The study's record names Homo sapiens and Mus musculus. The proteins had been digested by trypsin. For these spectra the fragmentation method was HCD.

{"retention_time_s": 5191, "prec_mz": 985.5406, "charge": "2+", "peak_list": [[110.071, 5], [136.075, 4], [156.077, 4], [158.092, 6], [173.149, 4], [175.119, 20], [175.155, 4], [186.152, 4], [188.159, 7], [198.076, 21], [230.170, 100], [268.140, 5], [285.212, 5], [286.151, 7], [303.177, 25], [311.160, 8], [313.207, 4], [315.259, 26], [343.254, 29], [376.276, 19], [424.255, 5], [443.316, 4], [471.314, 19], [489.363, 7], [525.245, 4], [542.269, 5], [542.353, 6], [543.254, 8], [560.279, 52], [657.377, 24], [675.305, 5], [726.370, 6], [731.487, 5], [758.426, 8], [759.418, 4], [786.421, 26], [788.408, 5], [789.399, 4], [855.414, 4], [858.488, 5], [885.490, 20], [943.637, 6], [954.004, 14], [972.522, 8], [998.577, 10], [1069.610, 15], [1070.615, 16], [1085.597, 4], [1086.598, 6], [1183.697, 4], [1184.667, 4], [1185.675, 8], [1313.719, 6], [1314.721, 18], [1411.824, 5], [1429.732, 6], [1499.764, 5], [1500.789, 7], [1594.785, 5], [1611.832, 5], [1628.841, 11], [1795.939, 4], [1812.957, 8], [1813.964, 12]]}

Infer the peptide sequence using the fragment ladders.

At charge 2+, a precursor m/z of 985.5406 gives a neutral mass of 1969.067 Da.

y ions: C-terminus first, starting mass water plus a proton (19.018):
y1 175.119: +156.101 = R
y2 303.177: +128.058 = Q
y4 560.279: +257.102 = a gap that fits A + W, or C(+57.02) + P, or E + Q (order open)
y5 675.305: +115.026 = D
y ion 972.522: +297.217 = a gap, left open
y ion 1085.597: +113.075 = L/I
y ion 1184.667: +99.070 = V
y ion 1313.719: +129.052 = E
y ion 1499.764: +186.045 = a gap that fits A + D, or E + G (order open)
From the last y ion to the whole peptide (MH+): 470.31 = a gap that fits L/I + Q, after taking off the terminal +229.16 (order open)

b ions in order from the N-terminus, measured from a proton (1.007):
b1 343.254: +342.247 = L/I with the terminal +229.16
b2 471.314: +128.060 = Q
b3 542.353: +71.039 = A
b4 657.377: +115.024 = D
b5 786.421: +129.044 = E
b6 885.490: +99.069 = V
b7 998.577: +113.087 = L/I
b8 1069.610: +71.033 = A

b 1069.610 plus y 675.305 differs from the neutral mass plus two protons by 226.17 = a gap consistent with L/I + L/I

So far the sequence reads (+229.16)-LQADEVLA<226.17>D<257.102>QR, with masses in place of the unread parts. I and L are not distinguished.

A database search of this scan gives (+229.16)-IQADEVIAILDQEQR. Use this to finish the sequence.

IL accounts for the 226.17 gap (calc. 226.168).
QE accounts for the 257.102 gap (calc. 257.101).
Total: 1969.068 Da calculated, 1969.067 Da from the precursor.

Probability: 99%
Marked peaks: 175.119 = y_1, 303.177 = y_2, 560.279 = y_4, 675.305 = y_5, 972.522 = y_8, 1085.597 = y_9, 1184.667 = y_10, 1313.719 = y_11, 1499.764 = y_13, 343.254 = b_1, 471.314 = b_2, 542.353 = b_3, 657.377 = b_4, 786.421 = b_5, 885.490 = b_6, 998.577 = b_7, 1069.610 = b_8, 158.092 = y_1-NH3, 286.151 = y_2-NH3, 542.269 = y_4-H2O, 543.254 = y_4-NH3, 315.259 = a_1, 443.316 = a_2, 758.426 = a_5, 230.170 = cleaved tag, 1070.615 = b_8 M+1